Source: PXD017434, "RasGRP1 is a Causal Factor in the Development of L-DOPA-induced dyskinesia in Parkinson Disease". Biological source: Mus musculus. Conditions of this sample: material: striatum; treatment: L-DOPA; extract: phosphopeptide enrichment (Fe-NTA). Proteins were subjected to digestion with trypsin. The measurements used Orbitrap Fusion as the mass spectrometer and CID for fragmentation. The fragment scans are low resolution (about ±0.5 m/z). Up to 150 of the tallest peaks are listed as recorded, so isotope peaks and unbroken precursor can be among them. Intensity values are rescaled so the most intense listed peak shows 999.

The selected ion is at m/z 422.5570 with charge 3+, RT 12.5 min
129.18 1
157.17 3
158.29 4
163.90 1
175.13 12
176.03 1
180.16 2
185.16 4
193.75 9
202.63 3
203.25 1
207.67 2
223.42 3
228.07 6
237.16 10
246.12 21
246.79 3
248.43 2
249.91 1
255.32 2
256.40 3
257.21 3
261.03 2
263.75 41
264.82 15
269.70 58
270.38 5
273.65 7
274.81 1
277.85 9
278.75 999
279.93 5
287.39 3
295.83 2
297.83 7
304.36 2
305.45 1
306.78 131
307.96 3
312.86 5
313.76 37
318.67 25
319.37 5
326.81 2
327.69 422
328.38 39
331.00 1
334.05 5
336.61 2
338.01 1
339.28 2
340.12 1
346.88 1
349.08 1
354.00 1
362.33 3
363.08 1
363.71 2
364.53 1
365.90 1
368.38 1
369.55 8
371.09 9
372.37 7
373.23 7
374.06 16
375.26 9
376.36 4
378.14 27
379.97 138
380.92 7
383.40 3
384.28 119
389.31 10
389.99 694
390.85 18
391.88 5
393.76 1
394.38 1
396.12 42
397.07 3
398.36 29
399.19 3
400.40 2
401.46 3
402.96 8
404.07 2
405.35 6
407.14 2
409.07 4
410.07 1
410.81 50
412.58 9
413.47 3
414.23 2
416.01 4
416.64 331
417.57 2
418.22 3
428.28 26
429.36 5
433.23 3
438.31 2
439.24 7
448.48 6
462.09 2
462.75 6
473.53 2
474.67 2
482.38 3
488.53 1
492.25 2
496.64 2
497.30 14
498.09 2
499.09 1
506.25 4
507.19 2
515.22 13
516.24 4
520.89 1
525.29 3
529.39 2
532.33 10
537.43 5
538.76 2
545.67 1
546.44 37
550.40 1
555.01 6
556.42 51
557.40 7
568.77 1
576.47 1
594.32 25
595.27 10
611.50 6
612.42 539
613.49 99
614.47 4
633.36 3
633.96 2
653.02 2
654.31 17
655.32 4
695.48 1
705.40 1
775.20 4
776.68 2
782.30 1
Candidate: [TMT6plex]-RS[Phospho]TPSGPVR (confidence 35%); alternatively [TMT6plex]-ARVPGS[Phospho]DVR (confidence 30%); alternatively other (confidence 35%)
Precursor neutral mass: 1264.649 Da
Labelled peaks (top candidate): 428.28 y4; 612.42 y6; 306.78 y6++; 546.44 b8++; 594.32 y6-H2O; 556.42 b3-H3PO4; 278.75 b3-H3PO4++; 410.81 b5-H2O++; 327.69 b3++ or b4-H3PO4++; 389.99 p-H3PO4+++; 416.64 p-H2O+++; 429.36 y4 13C; 557.40 b3-H3PO4 13C; 595.27 y6-H2O 13C; 613.49 y6 13C